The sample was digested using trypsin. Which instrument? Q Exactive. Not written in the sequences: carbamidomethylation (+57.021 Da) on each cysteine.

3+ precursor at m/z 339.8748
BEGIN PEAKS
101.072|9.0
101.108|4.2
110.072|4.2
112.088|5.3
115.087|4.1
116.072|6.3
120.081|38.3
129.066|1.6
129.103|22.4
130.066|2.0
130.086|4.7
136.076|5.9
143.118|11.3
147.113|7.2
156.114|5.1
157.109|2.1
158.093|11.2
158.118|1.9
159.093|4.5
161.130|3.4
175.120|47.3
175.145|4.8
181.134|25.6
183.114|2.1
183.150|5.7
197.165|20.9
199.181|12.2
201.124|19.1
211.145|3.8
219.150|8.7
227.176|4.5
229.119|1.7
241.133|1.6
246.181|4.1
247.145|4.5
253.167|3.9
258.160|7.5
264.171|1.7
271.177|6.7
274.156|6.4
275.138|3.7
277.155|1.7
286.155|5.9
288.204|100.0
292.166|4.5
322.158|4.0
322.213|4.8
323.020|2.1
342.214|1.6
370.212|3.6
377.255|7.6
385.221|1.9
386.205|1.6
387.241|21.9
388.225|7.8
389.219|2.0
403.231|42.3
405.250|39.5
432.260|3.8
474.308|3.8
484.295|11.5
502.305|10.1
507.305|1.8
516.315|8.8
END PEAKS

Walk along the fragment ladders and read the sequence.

The precursor m/z of 339.8748 at charge 3+ translates to a neutral mass of 1016.603 Da.

The y series goes from the C-terminus, and its starting value is water plus a proton (19.018):
y1 175.120: +156.102 = R
y2 288.204: +113.084 = L/I
y3 403.231: +115.027 = D
y4 516.315: +113.084 = L/I
Remainder from the last y ion to MH+: 501.29 = an unread stretch

b series read N-terminus first; origin at a proton (1.007):
b2 292.166: +291.159 = a mass that would fit K + Y
b3 405.250: +113.084 = L/I
b4 502.305: +97.055 = P

These steps get as far as (291.159 Da)LPLDLR, leaving the gaps open. Any L could be I.

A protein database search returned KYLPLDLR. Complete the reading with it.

KY weighs 291.158, for the gap of 291.159.
Total: 1016.602 Da calculated, 1016.603 Da from the precursor.

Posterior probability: 99%
Assigned peaks:
101.11 a1
112.09 immonium R-NH3
136.08 immonium Y
157.11 y1-H2O
158.09 y1-NH3
175.12 y1
183.15 internal LP-CO
201.12 internal LD-CO
211.15 internal LP
229.12 internal LD
264.17 a2
271.18 y2-NH3
274.16 b2-H2O
275.14 b2-NH3
277.16 internal YL
288.20 y2
292.17 b2
377.26 a3
385.22 y3-H2O
386.21 y3-NH3
387.24 b3-H2O
388.23 b3-NH3
403.23 y3
405.25 b3
474.31 a4
484.30 b4-H2O
502.31 b4
516.32 y4